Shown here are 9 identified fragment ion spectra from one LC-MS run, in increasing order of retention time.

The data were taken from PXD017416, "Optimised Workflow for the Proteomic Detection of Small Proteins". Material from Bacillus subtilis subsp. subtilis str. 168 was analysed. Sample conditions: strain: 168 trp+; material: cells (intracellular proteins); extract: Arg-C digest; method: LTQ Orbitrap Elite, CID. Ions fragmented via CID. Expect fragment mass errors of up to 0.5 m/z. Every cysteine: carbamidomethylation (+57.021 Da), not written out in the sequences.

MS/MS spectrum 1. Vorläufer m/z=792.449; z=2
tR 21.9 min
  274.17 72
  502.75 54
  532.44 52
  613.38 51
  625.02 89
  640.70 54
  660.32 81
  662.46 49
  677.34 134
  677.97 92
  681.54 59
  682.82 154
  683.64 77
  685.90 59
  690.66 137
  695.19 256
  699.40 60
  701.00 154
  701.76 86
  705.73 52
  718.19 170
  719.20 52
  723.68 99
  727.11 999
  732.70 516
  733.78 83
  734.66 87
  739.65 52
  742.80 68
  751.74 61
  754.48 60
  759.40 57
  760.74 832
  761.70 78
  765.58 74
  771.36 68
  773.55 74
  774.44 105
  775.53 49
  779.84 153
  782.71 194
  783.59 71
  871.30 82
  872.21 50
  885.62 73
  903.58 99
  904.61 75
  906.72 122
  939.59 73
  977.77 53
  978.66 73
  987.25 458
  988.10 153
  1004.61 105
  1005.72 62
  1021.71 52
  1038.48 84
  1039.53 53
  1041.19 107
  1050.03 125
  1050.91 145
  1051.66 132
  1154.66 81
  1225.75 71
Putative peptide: GM(ox)GPVQIKQAQAKVL
Estimated confidence: strong, 90%
Precursor neutral mass: 1582.883 Da; Order taken from the database: G1-M2, G3-I7, K8-Q11, A12-K13
What each peak is:
* 677.34 = b13^2
* 690.66 = y13^2
* 699.40 = b7
* 727.11 = b14^2
* 885.62 = y8
* 1154.66 = b11

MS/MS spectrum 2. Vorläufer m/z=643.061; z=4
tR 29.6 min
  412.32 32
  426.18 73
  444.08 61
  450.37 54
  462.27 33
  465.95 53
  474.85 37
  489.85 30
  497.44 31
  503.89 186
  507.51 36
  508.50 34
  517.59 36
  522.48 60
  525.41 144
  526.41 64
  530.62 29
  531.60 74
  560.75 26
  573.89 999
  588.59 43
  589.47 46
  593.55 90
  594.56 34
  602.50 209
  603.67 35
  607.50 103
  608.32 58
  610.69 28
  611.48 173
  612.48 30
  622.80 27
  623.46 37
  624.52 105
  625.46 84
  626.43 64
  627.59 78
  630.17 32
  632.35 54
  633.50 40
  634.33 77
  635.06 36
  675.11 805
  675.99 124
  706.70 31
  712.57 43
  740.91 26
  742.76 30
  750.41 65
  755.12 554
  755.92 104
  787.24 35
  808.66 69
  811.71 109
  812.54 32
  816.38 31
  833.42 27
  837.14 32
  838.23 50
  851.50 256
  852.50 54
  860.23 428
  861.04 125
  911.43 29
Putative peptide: KNFASSDTPLCPLCGSKM(ox)VDGIR
Estimated confidence: strong, 90%
Precursor neutral mass: 2568.215 Da; Order taken from the database: K1-D7, P12-R23
What each peak is:
* 503.89 = y13^3
* 573.89 = y15^3
* 602.50 = b11-18^2
* 607.50 = y16^3
* 611.48 = b11^2
* 675.11 = y12^2
* 750.41 = b7
* 755.12 = y13^2
* 811.71 = y14^2
* 860.23 = y15^2

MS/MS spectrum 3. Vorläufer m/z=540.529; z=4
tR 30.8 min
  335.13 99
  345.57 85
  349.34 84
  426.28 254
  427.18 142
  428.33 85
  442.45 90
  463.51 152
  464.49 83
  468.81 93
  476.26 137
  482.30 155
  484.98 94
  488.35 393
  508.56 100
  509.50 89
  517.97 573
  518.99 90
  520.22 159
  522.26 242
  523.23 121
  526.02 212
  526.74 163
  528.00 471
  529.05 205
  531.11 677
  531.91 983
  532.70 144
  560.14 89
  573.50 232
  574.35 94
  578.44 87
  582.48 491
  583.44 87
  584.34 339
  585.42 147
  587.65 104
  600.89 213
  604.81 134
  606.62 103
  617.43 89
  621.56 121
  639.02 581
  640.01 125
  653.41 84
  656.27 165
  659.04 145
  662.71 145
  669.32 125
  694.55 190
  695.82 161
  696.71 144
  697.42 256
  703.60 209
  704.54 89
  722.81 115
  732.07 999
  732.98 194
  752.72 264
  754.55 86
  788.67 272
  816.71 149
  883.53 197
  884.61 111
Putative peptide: GQRIELGEIEHQLQTHDR
Estimated confidence: very strong, 99%
Precursor neutral mass: 2158.087 Da; Order taken from the database: G1-E5, H11-L13, H16-R18
What each peak is:
* 349.34 = b6^2
* 427.18 = y3
* 442.45 = b8^2
* 488.35 = y12^3
* 517.97 = y8^2
* 582.48 = y9^2
* 584.34 = b5
* 585.42 = b5 13C
* 639.02 = y10^2
* 656.27 = y5
* 697.42 = b6
* 703.60 = y11^2
* 732.07 = y12^2
* 788.67 = y13^2
* 816.71 = b14^2
* 883.53 = b8
* 884.61 = b8 13C

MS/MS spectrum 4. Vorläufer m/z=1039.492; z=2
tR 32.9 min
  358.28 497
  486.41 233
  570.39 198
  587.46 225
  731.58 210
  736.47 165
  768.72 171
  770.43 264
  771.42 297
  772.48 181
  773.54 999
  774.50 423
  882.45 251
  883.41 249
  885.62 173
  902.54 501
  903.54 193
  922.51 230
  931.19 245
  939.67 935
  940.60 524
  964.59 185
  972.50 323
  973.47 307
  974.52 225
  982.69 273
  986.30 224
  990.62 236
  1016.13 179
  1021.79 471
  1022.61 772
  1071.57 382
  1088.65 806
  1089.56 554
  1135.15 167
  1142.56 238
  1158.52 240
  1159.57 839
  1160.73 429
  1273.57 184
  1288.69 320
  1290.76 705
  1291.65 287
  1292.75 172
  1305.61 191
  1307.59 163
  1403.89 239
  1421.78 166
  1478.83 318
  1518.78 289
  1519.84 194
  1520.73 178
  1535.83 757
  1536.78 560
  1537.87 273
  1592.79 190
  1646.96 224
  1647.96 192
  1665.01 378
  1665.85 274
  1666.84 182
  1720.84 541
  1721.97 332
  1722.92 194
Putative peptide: TVNVEGGMMAWEGETKPKN
Estimated confidence: very strong, 99%
Precursor neutral mass: 2076.969 Da; Order taken from the database: T1-V2, G13-E14, P17-N19
What each peak is:
* 358.28 = y3
* 486.41 = y4
* 570.39 = y5-17
* 587.46 = y5
* 768.72 = y14^2
* 770.43 = b8-18
* 771.42 = b8-17
* 772.48 = b8-17 13C
* 773.54 = y7
* 774.50 = y7 13C
* 882.45 = y16^2
* 885.62 = y8-17
* 902.54 = y8
* 903.54 = y8 13C
* 939.67 = y17^2
* 972.50 = b10-18
* 990.62 = b10
* 1088.65 = y9
* 1089.56 = y9 13C
* 1142.56 = y10-17
* 1158.52 = b11-18
* 1159.57 = y10
* 1160.73 = y10 13C
* 1290.76 = y11
* 1291.65 = y11 13C
* 1305.61 = b12
* 1421.78 = y12
* 1478.83 = y13
* 1518.78 = y14-17
* 1519.84 = y14-17 13C
* 1535.83 = y14
* 1536.78 = y14 13C
* 1592.79 = b15
* 1665.01 = y15
* 1665.85 = y15 13C
* 1720.84 = b16
* 1721.97 = b16 13C

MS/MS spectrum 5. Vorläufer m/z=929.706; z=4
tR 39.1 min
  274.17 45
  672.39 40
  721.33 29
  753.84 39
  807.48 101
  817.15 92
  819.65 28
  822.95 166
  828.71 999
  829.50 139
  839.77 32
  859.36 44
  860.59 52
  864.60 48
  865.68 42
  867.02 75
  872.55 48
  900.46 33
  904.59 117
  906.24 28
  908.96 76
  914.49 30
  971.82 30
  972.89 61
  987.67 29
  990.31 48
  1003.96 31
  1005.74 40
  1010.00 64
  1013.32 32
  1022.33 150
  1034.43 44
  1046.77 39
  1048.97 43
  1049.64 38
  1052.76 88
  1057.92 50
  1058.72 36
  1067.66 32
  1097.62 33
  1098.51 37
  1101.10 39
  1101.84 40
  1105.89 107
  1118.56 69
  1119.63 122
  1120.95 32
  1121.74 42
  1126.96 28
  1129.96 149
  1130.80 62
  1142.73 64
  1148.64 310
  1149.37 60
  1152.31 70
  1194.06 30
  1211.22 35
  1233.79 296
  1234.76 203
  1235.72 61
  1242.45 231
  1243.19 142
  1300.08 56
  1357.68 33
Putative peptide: VYVSLKESVLDPQGSAVQHALHSM(ox)TYNEVQDVR
Estimated confidence: very strong, 98%
Precursor neutral mass: 3714.795 Da; Order taken from the database: V1-V9, P12-Q13, S15-H22, S23-T25, N27-D31, V32-R33
What each peak is:
* 274.17 = y2
* 672.39 = b6-18
* 828.71 = y22^3 or b16-18^2
* 859.36 = y7
* 904.59 = y24^3
* 1022.33 = y8
* 1101.10 = y19^2
* 1118.56 = b10
* 1129.96 = y20^2
* 1148.64 = b31^3
* 1233.79 = b11 or y22-17^2
* 1242.45 = y22^2
* 1357.68 = y11

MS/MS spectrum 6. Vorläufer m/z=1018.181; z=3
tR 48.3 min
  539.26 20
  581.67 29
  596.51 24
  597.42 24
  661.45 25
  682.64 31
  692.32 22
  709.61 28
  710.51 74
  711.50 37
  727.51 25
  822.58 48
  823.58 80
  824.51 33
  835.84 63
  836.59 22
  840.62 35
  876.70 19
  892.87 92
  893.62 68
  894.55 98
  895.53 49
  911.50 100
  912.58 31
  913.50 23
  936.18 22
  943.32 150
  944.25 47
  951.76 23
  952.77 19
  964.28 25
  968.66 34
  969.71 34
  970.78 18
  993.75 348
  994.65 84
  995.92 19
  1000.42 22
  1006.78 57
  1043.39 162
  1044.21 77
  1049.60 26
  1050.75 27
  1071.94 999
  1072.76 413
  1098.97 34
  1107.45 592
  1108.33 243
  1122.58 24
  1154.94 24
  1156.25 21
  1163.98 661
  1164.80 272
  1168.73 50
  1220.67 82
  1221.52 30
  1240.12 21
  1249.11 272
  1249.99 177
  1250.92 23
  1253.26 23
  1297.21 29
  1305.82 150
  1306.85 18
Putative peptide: EANELGILAGVTTNPSLVAKEANVSFHDR
Estimated confidence: strong, 90%
Precursor neutral mass: 3051.521 Da; Order taken from the database: E1-L5, G6-I7, N14-V24, S25-R29
What each peak is:
* 661.45 = y5
* 727.51 = b7
* 892.87 = y16^2
* 894.55 = b9-17
* 895.53 = b9-17 13C
* 911.50 = b9
* 912.58 = b9 13C
* 943.32 = y17^2
* 968.66 = b10
* 993.75 = y18^2
* 1043.39 = y19^2
* 1049.60 = b11-18
* 1071.94 = y20^2
* 1107.45 = y21^2
* 1163.98 = y22^2
* 1168.73 = b12
* 1249.11 = y24^2

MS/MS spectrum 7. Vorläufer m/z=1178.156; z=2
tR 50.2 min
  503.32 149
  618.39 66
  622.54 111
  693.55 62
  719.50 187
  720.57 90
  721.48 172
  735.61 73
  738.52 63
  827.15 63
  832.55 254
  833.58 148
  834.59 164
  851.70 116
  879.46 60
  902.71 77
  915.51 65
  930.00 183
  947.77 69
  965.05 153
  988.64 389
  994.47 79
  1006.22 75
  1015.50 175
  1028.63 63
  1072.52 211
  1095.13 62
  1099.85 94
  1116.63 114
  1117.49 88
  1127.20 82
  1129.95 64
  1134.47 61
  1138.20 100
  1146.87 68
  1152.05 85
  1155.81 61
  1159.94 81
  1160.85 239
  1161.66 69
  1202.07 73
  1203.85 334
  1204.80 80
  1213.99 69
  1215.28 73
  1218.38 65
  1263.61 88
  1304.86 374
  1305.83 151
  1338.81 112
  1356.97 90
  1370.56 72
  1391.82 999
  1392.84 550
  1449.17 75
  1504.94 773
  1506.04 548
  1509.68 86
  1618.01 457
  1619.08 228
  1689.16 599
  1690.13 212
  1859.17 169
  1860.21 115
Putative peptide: VLNGLGIAIISTSQGVLTDKEAR
Estimated confidence: very strong, 99%
Precursor neutral mass: 2354.297 Da; Order taken from the database: V1-L2, G4-L5, G6-I7, G15-V16, K20-R23
What each peak is:
* 503.32 = y4
* 618.39 = y5
* 719.50 = y6
* 721.48 = b8-17
* 738.52 = b8
* 832.55 = y7
* 834.59 = b9-17
* 851.70 = b9
* 930.00 = y18^2
* 947.77 = b10-17
* 988.64 = y9
* 1006.22 = y20-18^2
* 1015.50 = y20^2
* 1072.52 = y21^2
* 1116.63 = y10
* 1117.49 = y10 13C
* 1203.85 = y11
* 1204.80 = y11 13C
* 1304.86 = y12
* 1305.83 = y12 13C
* 1391.82 = y13
* 1392.84 = y13 13C
* 1504.94 = y14
* 1506.04 = y14 13C
* 1618.01 = y15
* 1689.16 = y16
* 1690.13 = y16 13C
* 1859.17 = y18
* 1860.21 = y18 13C

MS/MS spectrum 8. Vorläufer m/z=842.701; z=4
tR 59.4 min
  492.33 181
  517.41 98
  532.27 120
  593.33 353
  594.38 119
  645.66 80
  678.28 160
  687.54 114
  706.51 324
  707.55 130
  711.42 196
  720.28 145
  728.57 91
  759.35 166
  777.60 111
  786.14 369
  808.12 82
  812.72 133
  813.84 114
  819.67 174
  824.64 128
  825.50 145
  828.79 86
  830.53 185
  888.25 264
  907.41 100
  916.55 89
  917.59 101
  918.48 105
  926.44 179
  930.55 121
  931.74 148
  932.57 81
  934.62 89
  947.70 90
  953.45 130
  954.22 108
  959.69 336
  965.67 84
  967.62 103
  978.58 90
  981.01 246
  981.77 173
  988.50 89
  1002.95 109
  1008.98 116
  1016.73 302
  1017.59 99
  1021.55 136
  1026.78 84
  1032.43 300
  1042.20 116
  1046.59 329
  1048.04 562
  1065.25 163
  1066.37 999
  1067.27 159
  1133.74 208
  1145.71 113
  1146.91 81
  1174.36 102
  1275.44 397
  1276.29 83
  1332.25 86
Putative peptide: LLLGTGKYPSFDIQKEAVAVSESDILTFAVR
Estimated confidence: very strong, 99%
Precursor neutral mass: 3366.775 Da; Order taken from the database: L3-A17, S21-E22, F28-R31
What each peak is:
* 492.33 = y4
* 593.33 = y5
* 594.38 = y5 13C
* 706.51 = y6
* 707.55 = y6 13C
* 819.67 = y7
* 916.55 = y8-18
* 931.74 = b17^2
* 934.62 = y8
* 959.69 = b27^3
* 981.01 = b18^2
* 1016.73 = b19^2
* 1021.55 = y9
* 1048.04 = y29^3
* 1066.37 = b20^2
* 1174.36 = b22^2
* 1275.44 = b24^2

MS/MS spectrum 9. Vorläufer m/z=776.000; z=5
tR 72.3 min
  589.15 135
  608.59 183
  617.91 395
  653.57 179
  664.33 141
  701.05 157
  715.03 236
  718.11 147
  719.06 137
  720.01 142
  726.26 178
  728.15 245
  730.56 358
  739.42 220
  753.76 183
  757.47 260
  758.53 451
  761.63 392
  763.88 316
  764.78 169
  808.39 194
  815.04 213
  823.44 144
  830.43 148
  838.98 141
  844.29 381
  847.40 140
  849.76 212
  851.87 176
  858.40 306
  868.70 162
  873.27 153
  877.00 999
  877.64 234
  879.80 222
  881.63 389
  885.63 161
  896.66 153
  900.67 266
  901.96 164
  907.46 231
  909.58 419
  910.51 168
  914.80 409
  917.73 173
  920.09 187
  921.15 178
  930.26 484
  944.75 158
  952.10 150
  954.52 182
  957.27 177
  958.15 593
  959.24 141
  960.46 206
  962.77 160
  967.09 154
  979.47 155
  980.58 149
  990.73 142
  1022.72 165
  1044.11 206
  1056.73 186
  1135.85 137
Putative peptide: VPTPNVSLVDLVAELNQEVTAEEVNAALKEAAEGDLK
Estimated confidence: strong, 90%
Precursor neutral mass: 3874.964 Da; Order taken from the database: V1-L8, D10-L11, A13-Q17, T20-L28, K29-K37
What each peak is:
* 808.39 = b8
* 881.63 = y25^3
* 907.46 = b9
* 914.80 = y26^3
* 930.26 = y18^2
* 960.46 = y9
* 979.47 = y19^2
* 1044.11 = y20^2